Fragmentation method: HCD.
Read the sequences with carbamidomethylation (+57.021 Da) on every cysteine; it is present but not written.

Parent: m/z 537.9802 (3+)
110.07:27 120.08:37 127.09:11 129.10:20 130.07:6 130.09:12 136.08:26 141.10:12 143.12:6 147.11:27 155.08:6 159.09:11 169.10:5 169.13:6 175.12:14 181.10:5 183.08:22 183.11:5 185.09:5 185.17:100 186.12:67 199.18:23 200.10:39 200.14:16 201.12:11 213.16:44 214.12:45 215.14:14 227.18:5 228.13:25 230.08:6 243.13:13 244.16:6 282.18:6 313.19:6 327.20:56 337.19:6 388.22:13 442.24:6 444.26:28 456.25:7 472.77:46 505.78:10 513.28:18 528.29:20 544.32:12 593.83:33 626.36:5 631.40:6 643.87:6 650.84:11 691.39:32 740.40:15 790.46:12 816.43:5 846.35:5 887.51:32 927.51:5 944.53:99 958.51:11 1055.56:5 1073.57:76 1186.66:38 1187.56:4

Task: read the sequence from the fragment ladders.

The precursor ion at m/z 537.9802 carries charge 3+, so its neutral mass is 1610.919 Da.

y series read C-terminus first; origin at water plus a proton (19.018):
y1 147.11: +128.09 = K
y? 388.22: +241.11 = a gap that this step does not resolve
y? 544.32: +156.10 = R
y? 691.39: +147.07 = F
y? 790.46: +99.07 = V
y? 887.51: +97.05 = P
y? 944.53: +57.02 = G
y? 1073.57: +129.04 = E
y? 1186.66: +113.09 = L/I
From: last y ion; to: whole peptide (MH+); difference: 425.27 = a gap that this step does not resolve

b-ion series, N-terminus onward, starting at 1.007 (a proton):
b2 213.16: +212.15 = possibly L/I + V
b3 327.20: +114.04 = N

From b 327.20, y 1186.66 and the neutral mass: 99.07 = V

Combined: <212.15>NVLEGPVFR<241.11>K. These steps give only the mass of each gap. Each L may be isoleucine.

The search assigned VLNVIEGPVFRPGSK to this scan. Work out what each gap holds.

Gap 212.15 -> VL (212.152)
Gap 241.11 -> PGS (241.106)
Whole peptide: calculated 1610.914 Da, measured 1610.919.

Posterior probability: 99%
Ions assigned: Imm-F at 120.08, int GP-CO at 127.09, y1-H2O+ at 129.10, y1-NH3+ at 130.09, y1+ at 147.11, int GP at 155.08, a2+ at 185.17, int NV-CO at 186.12, int LN-CO at 200.14, b2+ at 213.16, int NV at 214.12, int IE-CO at 215.14, int LN at 228.13, int IE at 243.13, b3+ at 327.20, y4+ at 388.22, y8++ at 444.26, int NVIE at 456.25, y9++ at 472.77, y10-H2O++ at 528.29, y5+ at 544.32, y11++ at 593.83, y6+ at 691.39, y7+ at 790.46, y8+ at 887.51, y9-NH3+ at 927.51, y9+ at 944.53, y10-H2O+ at 1055.56, y10+ at 1073.57, y11+ at 1186.66